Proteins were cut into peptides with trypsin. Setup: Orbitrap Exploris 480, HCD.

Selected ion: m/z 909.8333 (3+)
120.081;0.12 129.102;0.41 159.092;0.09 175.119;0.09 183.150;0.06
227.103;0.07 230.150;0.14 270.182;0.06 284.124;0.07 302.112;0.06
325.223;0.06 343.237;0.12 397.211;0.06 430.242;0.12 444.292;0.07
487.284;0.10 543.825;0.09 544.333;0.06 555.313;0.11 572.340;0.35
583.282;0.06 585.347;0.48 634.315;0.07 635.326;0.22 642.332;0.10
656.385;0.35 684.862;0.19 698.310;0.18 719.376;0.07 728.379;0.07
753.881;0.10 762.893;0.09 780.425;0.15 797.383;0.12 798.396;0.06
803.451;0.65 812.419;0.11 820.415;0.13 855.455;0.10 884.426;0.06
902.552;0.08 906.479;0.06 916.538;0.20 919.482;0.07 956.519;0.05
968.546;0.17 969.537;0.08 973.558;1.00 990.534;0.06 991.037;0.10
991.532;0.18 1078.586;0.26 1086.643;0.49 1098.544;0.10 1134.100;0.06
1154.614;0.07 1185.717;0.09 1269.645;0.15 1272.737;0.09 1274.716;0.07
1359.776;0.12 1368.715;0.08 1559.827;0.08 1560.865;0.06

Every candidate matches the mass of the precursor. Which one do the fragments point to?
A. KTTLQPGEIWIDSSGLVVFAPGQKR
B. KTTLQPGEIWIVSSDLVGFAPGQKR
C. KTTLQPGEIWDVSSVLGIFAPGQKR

KTTLQPGEIWDVSSVLGIFAPGQKR, listed as C. Matched b and y ions by option: 10 for A, 10 for B and 24 for C.

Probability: 98%
Labelled peaks: 175.12 y1 | 585.35 y5 | 656.39 y6 | 803.45 y7 | 916.54 y8 | 973.56 y9 | 487.28 y9++ | 1086.64 y10 | 543.83 y10++ | 1185.72 y11 | 1272.74 y12 | 1359.78 y13 | 1078.59 y20++ | 230.15 b2 | 572.34 b5 | 855.46 b8 | 968.55 b9 | 1154.61 b10 | 1269.65 b11 | 635.33 b11++ | 1368.72 b12 | 684.86 b12++ | 728.38 b13++ | 906.48 b17++ | 1134.10 y21-NH3++ | 555.31 b5-NH3 | 719.38 b13-H2O++ | 762.89 b14-H2O++ | 812.42 b15-H2O++ | 270.18 VLG internal | 284.12 PGE internal | 302.11 WD internal | 397.21 PGEI internal | 698.31 PGEIWD internal | 120.08 immonium F | 159.09 immonium W